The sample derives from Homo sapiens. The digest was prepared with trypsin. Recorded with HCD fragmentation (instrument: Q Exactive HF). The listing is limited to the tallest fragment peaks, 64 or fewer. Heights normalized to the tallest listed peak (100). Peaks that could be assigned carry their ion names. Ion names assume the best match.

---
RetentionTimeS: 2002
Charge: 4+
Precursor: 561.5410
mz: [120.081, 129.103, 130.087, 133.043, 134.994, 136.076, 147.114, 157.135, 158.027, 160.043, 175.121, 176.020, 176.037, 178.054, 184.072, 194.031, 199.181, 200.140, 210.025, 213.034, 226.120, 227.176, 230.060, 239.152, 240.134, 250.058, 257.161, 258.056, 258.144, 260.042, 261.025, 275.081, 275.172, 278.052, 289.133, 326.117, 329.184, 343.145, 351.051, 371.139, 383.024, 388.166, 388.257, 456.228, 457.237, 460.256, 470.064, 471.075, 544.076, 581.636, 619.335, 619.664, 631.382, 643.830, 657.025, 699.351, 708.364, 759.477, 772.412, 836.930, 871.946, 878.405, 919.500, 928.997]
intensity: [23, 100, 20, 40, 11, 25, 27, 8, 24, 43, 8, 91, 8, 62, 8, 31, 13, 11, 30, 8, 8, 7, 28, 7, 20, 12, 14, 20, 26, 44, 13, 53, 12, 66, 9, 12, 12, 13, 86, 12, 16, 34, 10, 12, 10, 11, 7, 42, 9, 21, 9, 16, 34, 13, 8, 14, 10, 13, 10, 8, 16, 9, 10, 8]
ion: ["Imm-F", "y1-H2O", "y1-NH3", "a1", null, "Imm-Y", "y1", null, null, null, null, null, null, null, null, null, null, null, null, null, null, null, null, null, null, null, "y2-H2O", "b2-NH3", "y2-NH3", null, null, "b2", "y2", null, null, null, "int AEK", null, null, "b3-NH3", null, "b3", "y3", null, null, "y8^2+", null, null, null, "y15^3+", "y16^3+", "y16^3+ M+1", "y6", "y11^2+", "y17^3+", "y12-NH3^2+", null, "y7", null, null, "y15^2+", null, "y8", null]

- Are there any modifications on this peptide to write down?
  Yes. To report: carbamidomethylation on C1 and carbamidomethylation on C12.

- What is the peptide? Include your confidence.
  C[Carbamidomethyl]NLLAEKQYGFC[Carbamidomethyl]KGSVIQK, probability 0.99

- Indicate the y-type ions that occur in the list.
  y1, y2, y3, y6, y7, y8, y11, y15, y16 and y17.

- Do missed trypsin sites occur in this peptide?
  Cleavage did not occur after K7 and K13; the total is 2.

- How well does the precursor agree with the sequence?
  Calculated m/z 561.5382 implies an error of +4.9 ppm.

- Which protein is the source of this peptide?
  Alpha-2-HS-glycoprotein (AHSG, P12763, Bos taurus), residues 219 to 237.